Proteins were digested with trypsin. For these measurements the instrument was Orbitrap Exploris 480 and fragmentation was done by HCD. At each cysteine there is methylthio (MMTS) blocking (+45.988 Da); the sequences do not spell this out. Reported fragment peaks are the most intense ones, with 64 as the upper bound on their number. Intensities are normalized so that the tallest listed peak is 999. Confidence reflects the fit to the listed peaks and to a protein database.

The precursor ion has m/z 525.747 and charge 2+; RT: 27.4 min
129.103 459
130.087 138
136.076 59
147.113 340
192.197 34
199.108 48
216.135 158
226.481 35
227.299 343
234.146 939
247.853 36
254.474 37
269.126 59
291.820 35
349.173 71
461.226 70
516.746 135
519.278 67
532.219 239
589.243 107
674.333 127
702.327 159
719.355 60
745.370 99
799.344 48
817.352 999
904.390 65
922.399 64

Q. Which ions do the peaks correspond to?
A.
y(1)-H2O: 129.103
y(1)-NH3: 130.087
y(1): 147.113
y(2)-H2O: 216.135
y(2): 234.146
b(2)-NH3: 269.126
y(3): 349.173
y(8)^2: 461.226
precursor-H2O^2: 516.746
y(5): 519.278
b(4): 532.219
b(5): 589.243
a(6): 674.333
b(6): 702.327
b(7)-H2O: 799.344
b(7): 817.352
b(8): 904.390

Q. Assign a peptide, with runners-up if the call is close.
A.
1. ERMDGIDSK - 99%

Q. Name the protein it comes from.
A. Glutamate--tRNA ligase, cytoplasmic (At5g26710, O82462), residues 318 to 326 (other genes whose proteins hold it: 3).

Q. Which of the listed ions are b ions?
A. b4, b5, b6, b7 and b8.

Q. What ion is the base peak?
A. That's b(7) at m/z 817.352, in other words the first 7 residues (ERMDGID), charge 1+.

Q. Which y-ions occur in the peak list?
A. y1, y2, y3, y5 and y8.